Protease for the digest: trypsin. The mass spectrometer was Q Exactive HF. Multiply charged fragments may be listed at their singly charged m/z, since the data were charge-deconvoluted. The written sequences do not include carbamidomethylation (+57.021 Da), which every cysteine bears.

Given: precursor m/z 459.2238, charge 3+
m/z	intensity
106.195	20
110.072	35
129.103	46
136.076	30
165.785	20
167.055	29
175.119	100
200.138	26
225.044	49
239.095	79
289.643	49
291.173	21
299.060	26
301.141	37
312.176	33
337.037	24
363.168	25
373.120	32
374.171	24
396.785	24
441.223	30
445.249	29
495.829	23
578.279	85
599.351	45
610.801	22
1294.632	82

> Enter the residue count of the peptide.
It contains 11 residues.

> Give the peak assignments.
mz,ion
175.119,y(1)
578.279,y(4)
289.643,y(4)^2
110.072,H immonium
312.176,y(2)
373.120,b(3)
441.223,y(3)

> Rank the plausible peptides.
[-17.0265]-QNM[+15.9949]VNIVHEHR [confident, 99%]